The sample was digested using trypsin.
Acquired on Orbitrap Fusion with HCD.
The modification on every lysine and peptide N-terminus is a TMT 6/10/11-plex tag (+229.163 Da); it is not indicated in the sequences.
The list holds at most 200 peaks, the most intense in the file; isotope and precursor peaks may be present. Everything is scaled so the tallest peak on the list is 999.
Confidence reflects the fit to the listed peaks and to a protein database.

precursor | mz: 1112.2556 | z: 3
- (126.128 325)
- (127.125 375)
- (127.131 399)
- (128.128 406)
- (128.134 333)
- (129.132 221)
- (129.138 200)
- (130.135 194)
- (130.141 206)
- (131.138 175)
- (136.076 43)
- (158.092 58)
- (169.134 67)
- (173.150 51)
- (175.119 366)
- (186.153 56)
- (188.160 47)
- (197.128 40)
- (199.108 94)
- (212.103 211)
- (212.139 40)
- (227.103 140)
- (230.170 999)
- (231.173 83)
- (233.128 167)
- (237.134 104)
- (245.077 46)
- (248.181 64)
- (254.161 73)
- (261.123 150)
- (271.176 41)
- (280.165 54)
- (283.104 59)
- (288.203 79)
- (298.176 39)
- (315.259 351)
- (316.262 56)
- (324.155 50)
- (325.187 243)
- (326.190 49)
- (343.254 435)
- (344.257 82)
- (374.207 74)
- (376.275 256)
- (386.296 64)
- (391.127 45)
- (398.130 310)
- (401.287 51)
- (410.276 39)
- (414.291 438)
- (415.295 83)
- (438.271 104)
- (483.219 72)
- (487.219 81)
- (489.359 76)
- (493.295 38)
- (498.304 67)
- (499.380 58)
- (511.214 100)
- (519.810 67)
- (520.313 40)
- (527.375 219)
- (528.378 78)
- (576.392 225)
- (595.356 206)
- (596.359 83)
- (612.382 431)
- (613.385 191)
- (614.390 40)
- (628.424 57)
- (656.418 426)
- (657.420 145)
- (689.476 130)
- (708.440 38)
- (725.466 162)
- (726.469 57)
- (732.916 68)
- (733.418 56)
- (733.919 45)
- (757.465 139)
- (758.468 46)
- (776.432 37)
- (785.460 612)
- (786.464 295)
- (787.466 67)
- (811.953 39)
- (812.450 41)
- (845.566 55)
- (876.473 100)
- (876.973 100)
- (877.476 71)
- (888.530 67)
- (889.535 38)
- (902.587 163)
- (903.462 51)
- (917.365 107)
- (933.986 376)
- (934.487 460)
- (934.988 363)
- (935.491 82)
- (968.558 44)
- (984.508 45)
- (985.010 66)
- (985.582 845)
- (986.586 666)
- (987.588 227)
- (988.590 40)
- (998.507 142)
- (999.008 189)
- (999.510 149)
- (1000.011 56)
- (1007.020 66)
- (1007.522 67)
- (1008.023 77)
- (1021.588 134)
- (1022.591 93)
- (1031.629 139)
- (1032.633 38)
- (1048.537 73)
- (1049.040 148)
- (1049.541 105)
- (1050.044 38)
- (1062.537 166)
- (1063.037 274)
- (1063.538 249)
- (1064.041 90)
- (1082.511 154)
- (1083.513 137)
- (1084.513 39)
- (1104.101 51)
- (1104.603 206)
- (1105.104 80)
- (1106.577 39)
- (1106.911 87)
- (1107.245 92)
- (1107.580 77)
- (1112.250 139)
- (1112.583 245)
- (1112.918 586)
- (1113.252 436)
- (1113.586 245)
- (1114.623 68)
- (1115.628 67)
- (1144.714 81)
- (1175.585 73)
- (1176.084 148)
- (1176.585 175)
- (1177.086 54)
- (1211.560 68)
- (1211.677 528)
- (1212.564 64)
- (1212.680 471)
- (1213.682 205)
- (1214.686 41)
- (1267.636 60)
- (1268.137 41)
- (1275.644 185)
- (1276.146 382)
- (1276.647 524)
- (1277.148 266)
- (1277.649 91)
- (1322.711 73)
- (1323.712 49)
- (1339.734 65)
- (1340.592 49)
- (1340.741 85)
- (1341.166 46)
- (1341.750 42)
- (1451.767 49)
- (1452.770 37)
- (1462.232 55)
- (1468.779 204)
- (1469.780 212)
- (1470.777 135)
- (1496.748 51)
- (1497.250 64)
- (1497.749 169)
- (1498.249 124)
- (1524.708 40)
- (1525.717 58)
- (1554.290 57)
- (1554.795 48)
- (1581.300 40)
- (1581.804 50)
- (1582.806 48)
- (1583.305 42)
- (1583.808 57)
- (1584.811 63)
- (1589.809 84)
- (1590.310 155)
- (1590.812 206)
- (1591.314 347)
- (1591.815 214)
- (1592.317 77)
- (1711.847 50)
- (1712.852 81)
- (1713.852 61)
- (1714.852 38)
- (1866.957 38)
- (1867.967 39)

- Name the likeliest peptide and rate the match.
  IAIEEPRPVTESAEDEQPEPYLPNLLR
P(correct): 0.99

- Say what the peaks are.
  reporter at 126.128; reporter at 127.125; reporter at 127.131; reporter at 128.128; reporter at 128.134; reporter at 129.132; reporter at 129.138; reporter at 130.135; reporter at 130.141; reporter at 131.138; Imm-Y at 136.076; y1-NH3+ at 158.092; internal-PV-CO at 169.134; y1+ at 175.119; internal-PV at 197.128; internal-EP-CO at 199.108; internal-PN at 212.103; internal-EP at 227.103; tag ion at 230.170; tag ion M+1 at 231.173; internal-PY-CO at 233.128; internal-ED at 245.077; internal-PR at 254.161; internal-PY at 261.123; y2-NH3+ at 271.176; internal-PVT-H2O at 280.165; y2+ at 288.203; internal-PVT at 298.176; a1+ at 315.259; a1+ M+1 at 316.262; internal-PEP at 324.155; internal-LPN at 325.187; internal-LPN M+1 at 326.190; b1+ at 343.254; b1+ M+1 at 344.257; internal-PYL at 374.207; a2+ at 386.296; y3+ at 401.287; b2+ at 414.291; b2+ M+1 at 415.295; internal-LPNL at 438.271; internal-PEPY at 487.219; y8++ at 493.295; y4-NH3+ at 498.304; a3+ at 499.380; b7++ at 519.810; b7++ M+1 at 520.313; b3+ at 527.375; b3+ M+1 at 528.378; y5-NH3+ at 595.356; y5-NH3+ M+1 at 596.359; y5+ at 612.382; y5+ M+1 at 613.385; y5+ M+2 at 614.390; a4+ at 628.424; b4+ at 656.418; b4+ M+1 at 657.420; y6-NH3+ at 708.440; y6+ at 725.466; y6+ M+1 at 726.469; b11++ at 732.916; b11++ M+1 at 733.418; b11++ M+2 at 733.919; a5+ at 757.465; a5+ M+1 at 758.468; b12++ at 776.432; b5+ at 785.460; b5+ M+1 at 786.464; b5+ M+2 at 787.466; b13++ at 811.953; b13++ M+1 at 812.450; b14++ at 876.473; b14++ M+1 at 876.973; b14++ M+2 at 877.476; y7+ at 888.530; y7+ M+1 at 889.535; b15++ at 933.986; b15++ M+1 at 934.487; b15++ M+2 at 934.988; b15++ M+3 at 935.491; y8-NH3+ at 968.558; y8+ at 985.582; y8+ M+1 at 986.586; y8+ M+2 at 987.588; y8+ M+3 at 988.590; b16++ at 998.507; b16++ M+1 at 999.008; b16++ M+2 at 999.510; b16++ M+3 at 1000.011; b7-NH3+ at 1021.588; b7-NH3+ M+1 at 1022.591; b17++ at 1062.537; b17++ M+1 at 1063.037; b17++ M+2 at 1063.538; b17++ M+3 at 1064.041; precursor-NH3+++ at 1106.577; precursor-NH3+++ M+1 at 1106.911; precursor-NH3+++ M+2 at 1107.245; precursor-NH3+++ M+3 at 1107.580; precursor+++ at 1112.250; precursor+++ M+1 at 1112.583; precursor+++ M+2 at 1112.918; precursor+++ M+3 at 1113.252; y9+ at 1114.623; y9+ M+1 at 1115.628; b19++ at 1175.585; b19++ M+1 at 1176.084; b19++ M+2 at 1176.585; b19++ M+3 at 1177.086; y10+ at 1211.677; y10+ M+1 at 1212.680; y10+ M+2 at 1213.682; y10+ M+3 at 1214.686; y22++ at 1275.644; y22++ M+1 at 1276.146; y22++ M+2 at 1276.647; y22++ M+3 at 1277.148; y11-NH3+ at 1322.711; y11-NH3+ M+1 at 1323.712; y11+ at 1339.734; y11+ M+1 at 1340.741; y11+ M+2 at 1341.750; y12+ at 1468.779; y12+ M+1 at 1469.780; y12+ M+2 at 1470.777; y26++ at 1496.748; y26++ M+1 at 1497.250; y26++ M+2 at 1497.749; y26++ M+3 at 1498.249; y14+ at 1712.852; y14+ M+1 at 1713.852; y14+ M+2 at 1714.852; b15+ at 1866.957; b15+ M+1 at 1867.967

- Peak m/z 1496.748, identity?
  m/z 1496.748, ion y26++, the last 26 residues (AIEEPRPVTESAEDEQPEPYLPNLLR), charge 2+.

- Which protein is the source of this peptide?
  Uncharacterized protein, isoform C (Dmel\CG8927, Q9VEY0), residues 67 to 93; the same sequence is also encoded elsewhere (other genes: 1).

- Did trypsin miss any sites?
  None present.